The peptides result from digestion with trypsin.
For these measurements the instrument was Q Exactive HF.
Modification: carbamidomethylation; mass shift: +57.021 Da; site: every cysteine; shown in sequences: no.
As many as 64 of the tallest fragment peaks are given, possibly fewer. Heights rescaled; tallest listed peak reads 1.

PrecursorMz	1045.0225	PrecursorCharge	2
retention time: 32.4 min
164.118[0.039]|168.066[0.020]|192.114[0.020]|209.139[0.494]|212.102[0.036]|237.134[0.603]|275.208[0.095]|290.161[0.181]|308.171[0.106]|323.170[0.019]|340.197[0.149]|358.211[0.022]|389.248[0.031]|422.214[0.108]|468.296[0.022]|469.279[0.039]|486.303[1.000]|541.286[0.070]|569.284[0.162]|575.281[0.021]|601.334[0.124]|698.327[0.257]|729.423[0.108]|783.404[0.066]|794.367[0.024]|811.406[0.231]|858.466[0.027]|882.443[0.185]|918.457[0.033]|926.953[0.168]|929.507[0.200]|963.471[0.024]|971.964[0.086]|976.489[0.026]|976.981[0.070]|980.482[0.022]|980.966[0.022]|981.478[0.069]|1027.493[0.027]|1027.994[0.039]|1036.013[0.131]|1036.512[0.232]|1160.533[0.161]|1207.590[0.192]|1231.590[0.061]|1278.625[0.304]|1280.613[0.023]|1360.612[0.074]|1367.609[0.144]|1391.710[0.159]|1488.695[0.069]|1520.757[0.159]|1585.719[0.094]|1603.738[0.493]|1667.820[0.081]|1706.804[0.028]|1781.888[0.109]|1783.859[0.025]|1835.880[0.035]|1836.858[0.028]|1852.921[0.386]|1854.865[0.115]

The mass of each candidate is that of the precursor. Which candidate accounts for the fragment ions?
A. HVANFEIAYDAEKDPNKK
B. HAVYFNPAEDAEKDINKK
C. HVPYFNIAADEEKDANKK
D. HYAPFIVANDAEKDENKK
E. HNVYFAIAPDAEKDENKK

HVANFEIAYDAEKDPNKK, listed as A. Matching the b and y ions to the spectrum gives 28 for A, 7 for B, 7 for C, 4 for D and 4 for E.

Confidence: 99%
Annotated peaks: 209.14 -> a2+, 212.10 -> int. PN, 237.13 -> b2+, 275.21 -> y2+, 290.16 -> b3-H2O+, 308.17 -> b3+, 340.20 -> int. PNK, 389.25 -> y3+, 422.21 -> b4+, 469.28 -> y4-NH3+, 486.30 -> y4+, 541.29 -> a5+, 569.28 -> b5+, 601.33 -> y5+, 698.33 -> b6+, 729.42 -> y6+, 811.41 -> b7+, 858.47 -> y7+, 882.44 -> b8+, 926.95 -> y16++, 929.51 -> y8+, 971.96 -> b17++, 976.49 -> y17++, 1027.49 -> b9-H2O+, 1036.01 -> precursor-H2O++, 1036.51 -> precursor-NH3++, 1160.53 -> b10+, 1207.59 -> y10+, 1278.63 -> y11+, 1360.61 -> b12+, 1391.71 -> y12+, 1488.70 -> b13+, 1520.76 -> y13+, 1585.72 -> b14-H2O+, 1603.74 -> b14+, 1667.82 -> y14+, 1781.89 -> y15+, 1835.88 -> y16-NH3+, 1852.92 -> y16+